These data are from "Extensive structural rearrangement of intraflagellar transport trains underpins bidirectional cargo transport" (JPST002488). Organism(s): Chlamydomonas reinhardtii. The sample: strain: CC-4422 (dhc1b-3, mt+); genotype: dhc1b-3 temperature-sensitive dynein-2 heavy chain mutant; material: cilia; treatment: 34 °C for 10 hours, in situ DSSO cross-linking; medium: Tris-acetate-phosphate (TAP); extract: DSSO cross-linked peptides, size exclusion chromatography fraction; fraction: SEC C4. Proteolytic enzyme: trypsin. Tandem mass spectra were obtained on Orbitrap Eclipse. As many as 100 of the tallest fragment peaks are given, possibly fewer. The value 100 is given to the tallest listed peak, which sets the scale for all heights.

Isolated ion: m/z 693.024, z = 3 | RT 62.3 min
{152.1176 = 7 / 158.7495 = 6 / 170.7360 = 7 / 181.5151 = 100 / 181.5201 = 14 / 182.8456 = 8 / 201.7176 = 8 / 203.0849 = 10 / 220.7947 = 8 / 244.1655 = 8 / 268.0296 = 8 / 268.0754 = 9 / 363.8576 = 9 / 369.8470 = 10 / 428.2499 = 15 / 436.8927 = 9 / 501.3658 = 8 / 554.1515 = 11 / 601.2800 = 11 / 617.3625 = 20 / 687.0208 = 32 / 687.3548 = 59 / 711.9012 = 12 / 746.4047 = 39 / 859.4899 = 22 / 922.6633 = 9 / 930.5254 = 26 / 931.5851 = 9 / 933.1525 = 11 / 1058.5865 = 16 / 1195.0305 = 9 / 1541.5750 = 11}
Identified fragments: 617.3625 is y5, 746.4047 is y6 +E, 859.4899 is y7 +L, 930.5254 is y8 +A, 1058.5865 is y9 +Q, 601.2800 is b11-NH3 2+, 687.0208 is precursor-H2O 3+, 687.3548 is precursor-NH3 3+
First choice: QM[Oxidation]SENKATLQALEDTLLR
Est. probability: 90%
Other possibilities: n/a
Modified residues: oxidation on M2; Elemental formula: C86H149N25O32S; Calculated monoisotopic mass: 2076.0521 Da; Backbone bonds with an ion: 5 of 17; Neutral mass: 2076.050 Da; Residues the ladder does not order: Q1-L9, D14-R18